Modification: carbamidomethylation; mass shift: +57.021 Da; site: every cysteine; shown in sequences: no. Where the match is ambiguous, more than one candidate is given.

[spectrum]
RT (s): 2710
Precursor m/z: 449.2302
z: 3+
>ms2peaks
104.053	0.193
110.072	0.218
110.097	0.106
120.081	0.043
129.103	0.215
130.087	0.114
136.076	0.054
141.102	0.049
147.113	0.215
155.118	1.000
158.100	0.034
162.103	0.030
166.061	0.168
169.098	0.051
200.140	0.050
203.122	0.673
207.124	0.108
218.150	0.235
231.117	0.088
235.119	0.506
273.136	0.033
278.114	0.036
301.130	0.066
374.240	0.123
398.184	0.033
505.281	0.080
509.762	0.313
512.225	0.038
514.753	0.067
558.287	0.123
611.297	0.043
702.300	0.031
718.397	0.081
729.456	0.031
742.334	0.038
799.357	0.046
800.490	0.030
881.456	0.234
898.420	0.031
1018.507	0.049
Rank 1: VMPHYNVMGVAK (prob. 99%)
Modified residues: none | Formula: C60H96N16O15S2 | Calculated mass: 1344.6682 Da | Mass error: +0.4 ppm | Bond coverage: 9 of 11 | Protein: Enoyl-[acyl-carrier-protein] reductase [NADH] (Pden_0857, A1B0C5) | Residues: 157-168 | Residues the ladder does not order: V1-M2, G9-V10
Fragment ions: 104.05 (M immonium), 110.07 (H immonium), 129.10 (y1-H2O), 130.09 (y1-NH3), 136.08 (Y immonium), 147.11 (y1), 200.14 (y2-H2O), 203.12 (a2), 207.12 (int. PH-CO), 218.15 (y2), 231.12 (b2), 235.12 (int. PH), 273.14 (int. HY-CO), 278.11 (int. YN), 301.13 (int. HY), 374.24 (y4), 398.18 (int. PHY), 505.28 (y5), 509.76 (y9++), 512.23 (int. PHYN), 558.29 (y10++), 611.30 (int. PHYNV), 718.40 (y7), 742.33 (b6), 881.46 (y8), 1018.51 (y9)

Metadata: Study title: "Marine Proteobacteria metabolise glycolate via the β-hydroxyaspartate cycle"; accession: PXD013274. The biological source of the sample is Paracoccus denitrificans PD1222. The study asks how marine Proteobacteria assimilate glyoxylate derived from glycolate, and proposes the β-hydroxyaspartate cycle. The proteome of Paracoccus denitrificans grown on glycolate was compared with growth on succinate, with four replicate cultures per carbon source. Conditions of this sample: strain: PD1222; material: cells; time: mid-exponential phase; extract: SDS lysate, tryptic peptides (SP3). Proteolytic enzyme: trypsin. The instrument used was Q Exactive.